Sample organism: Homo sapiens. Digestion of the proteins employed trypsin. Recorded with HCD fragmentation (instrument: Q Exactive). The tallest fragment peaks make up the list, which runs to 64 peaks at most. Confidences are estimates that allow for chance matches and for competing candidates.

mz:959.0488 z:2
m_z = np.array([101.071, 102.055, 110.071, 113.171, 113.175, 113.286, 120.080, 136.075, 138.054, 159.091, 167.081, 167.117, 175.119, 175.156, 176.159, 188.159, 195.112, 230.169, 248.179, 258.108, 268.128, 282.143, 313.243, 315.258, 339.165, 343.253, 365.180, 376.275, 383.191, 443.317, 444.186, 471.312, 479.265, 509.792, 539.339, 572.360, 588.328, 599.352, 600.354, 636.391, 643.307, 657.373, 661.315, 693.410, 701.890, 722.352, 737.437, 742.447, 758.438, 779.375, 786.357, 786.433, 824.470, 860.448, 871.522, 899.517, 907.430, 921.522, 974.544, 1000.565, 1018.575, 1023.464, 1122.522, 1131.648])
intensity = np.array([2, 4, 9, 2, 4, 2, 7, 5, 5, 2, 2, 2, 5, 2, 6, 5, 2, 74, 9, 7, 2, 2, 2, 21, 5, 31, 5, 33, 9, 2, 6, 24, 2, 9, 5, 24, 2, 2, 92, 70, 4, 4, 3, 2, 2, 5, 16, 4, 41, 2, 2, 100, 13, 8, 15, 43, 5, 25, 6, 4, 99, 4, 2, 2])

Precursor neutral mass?
1916.083 Da = 2 × (m/z − 1.00728).

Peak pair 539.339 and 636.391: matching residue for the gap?
Here the gap is 97.052, a match for proline (P) with its residue mass of 97.053.

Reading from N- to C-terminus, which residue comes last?
K, lysine.

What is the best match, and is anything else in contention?
1) [TMT6plex]-IQEWIPPSTPYK[TMT6plex] | 0.99

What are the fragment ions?
ion	m/z
immonium Q	101.071
immonium E	102.055
immonium Y	136.075
immonium W	159.091
int. PP-CO	167.117
int. PP	195.112
intact tag	230.169
int. QE	258.108
int. PPS	282.143
a1	315.258
b1	343.253
y1	376.275
int. PPST	383.191
a2	443.317
int. QEW	444.186
b2	471.312
y7 2+	509.792
y2	539.339
a3	572.360
b3	600.354
y3	636.391
int. PPSTPY	643.307
y4	737.437
a4	758.438
b4	786.433
y5	824.470
a5	871.522
b5	899.517
y6	921.522
y7-H2O	1000.565
y7	1018.575
y8	1131.648

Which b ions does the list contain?
b1, b2, b3, b4 and b5.

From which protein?
NADH dehydrogenase [ubiquinone] 1 alpha subcomplex subunit 12 (NDUFA12, Q9UI09), residues 134 to 145.